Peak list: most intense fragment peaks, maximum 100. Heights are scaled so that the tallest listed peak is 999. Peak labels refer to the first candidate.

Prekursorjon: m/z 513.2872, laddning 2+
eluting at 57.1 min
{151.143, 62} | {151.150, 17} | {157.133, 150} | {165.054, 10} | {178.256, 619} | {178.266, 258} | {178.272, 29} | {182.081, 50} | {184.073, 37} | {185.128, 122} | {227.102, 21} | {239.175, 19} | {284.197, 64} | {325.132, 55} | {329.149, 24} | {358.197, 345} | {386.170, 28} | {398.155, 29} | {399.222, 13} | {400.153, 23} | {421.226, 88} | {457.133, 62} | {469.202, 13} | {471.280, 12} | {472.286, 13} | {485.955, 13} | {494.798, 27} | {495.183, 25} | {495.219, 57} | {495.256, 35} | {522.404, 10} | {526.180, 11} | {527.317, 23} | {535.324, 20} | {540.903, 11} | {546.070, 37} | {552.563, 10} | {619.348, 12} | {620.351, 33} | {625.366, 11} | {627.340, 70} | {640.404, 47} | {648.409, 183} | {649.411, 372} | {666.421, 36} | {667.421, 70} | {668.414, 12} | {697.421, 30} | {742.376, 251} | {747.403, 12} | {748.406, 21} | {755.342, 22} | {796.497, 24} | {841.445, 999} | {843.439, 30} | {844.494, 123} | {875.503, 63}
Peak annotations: 157.133 a2, 182.081 y1, 185.128 b2, 284.197 b3, 329.149 y2, 386.170 y3, 399.222 b4, 421.226 y7(2+), 527.317 b5, 640.404 b6, 697.421 b7, 742.376 y6, 841.445 y7, 844.494 b8
Leading candidate: AIVDKIGFY - 0.99
Elemental formula: C50H76N10O13; Calculated monoisotopic mass: 1024.5593 Da; Precursor mass error: +0.5 ppm; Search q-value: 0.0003; Protein's organism: Homo sapiens; Precursor neutral mass: 1024.560 Da
Further peaks fit a co-eluting peptide: GVIGGQLAM[Oxidation]Y/2 at m/z 512.76, with 400.153 y3, 625.366 b7, 755.342 y7, 843.439 b9

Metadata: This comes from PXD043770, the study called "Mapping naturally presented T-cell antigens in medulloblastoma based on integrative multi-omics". Species sampled: Homo sapiens. Sample details: material: brain tumor tissue; clinical group: medulloblastoma; extract: HLA class I immunoprecipitation (W6/32). Peptides analyzed as is, no protease digest. Mass spectrometer: Orbitrap Fusion Lumos. Fragmentation method: CID.